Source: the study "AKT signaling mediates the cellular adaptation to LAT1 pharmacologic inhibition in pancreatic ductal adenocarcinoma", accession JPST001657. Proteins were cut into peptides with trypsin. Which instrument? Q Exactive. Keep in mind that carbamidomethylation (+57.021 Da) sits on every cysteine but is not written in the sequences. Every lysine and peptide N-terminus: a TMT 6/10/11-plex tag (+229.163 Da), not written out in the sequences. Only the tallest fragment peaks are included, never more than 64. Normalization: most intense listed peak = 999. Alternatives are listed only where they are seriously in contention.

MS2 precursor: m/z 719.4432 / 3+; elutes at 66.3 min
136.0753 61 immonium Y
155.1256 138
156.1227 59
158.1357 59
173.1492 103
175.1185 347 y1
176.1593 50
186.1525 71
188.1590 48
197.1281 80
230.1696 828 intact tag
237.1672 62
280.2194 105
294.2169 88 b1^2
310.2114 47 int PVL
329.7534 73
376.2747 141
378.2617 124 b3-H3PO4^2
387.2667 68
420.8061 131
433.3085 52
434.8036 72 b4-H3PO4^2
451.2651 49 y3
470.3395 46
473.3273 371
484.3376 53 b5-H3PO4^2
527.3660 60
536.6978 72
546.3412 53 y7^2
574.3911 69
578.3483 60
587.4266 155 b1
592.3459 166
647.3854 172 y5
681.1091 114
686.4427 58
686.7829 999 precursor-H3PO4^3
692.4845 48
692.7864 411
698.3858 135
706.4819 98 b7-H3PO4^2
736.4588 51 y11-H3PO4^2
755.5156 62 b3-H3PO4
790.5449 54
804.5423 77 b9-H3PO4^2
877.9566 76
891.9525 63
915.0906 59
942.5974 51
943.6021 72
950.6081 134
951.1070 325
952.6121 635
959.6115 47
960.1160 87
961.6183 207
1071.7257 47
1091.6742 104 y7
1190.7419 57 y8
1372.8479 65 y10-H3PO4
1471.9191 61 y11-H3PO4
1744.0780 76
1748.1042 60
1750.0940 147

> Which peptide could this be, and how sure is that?
1. KVS[Phospho]IVSKPVLYR, confident, 99%